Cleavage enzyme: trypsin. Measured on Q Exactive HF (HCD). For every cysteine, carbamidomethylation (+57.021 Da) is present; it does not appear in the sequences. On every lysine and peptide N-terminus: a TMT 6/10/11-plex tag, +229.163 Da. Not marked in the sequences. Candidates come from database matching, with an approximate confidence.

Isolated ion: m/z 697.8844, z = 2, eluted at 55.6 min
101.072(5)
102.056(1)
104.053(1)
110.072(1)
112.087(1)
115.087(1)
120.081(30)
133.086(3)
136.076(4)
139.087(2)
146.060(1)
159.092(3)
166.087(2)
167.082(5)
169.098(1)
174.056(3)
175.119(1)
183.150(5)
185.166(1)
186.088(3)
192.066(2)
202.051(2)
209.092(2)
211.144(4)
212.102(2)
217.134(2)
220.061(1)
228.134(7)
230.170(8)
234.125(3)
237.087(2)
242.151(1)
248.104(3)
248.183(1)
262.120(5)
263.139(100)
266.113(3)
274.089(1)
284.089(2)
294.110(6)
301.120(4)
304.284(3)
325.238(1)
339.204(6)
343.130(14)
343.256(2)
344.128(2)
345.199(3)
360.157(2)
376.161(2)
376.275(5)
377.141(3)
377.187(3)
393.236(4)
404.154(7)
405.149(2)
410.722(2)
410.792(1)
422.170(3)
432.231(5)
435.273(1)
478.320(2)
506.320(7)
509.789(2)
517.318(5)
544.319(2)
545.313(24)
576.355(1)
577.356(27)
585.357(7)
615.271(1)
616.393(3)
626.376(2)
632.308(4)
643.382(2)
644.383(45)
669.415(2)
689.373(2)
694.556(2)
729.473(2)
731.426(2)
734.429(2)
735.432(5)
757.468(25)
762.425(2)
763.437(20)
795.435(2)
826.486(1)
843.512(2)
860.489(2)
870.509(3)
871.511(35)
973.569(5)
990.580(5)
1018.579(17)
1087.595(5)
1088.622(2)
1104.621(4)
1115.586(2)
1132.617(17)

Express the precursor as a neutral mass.
Take the m/z, subtract 1.00728, multiply what remains by 2, and you get 1393.754 Da.

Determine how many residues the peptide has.
The peptide has 10 residues.

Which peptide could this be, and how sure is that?
DSIVLNFNPF
Posterior probability: 99%
Next best: none

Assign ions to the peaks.
263.139 y(2), 644.383 b(4), 871.511 b(6), 120.081 F immonium, 757.468 b(5), 545.313 b(3), 1132.617 b(8), 1018.579 b(7), 230.170 cleaved tag, 228.134 LN internal, 432.231 b(2), 990.580 a(7), 517.318 a(3), 262.120 NF internal, 1104.621 a(8), 345.199 b(1), 377.187 y(3), 234.125 NF-CO internal, 626.376 b(4)-H2O, 1115.586 b(8)-NH3, 360.157 y(3)-NH3, 843.512 a(6), 212.102 NP internal, 166.087 y(1), 376.161 NFN internal, 689.373 prec-NH3(2+), 729.473 a(5)

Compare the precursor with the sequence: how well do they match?
The m/z calculates to 697.8795, so the error is +7.0 ppm.

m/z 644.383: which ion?
m/z 644.383: b(4), the first 4 residues (DSIV), charge 1+.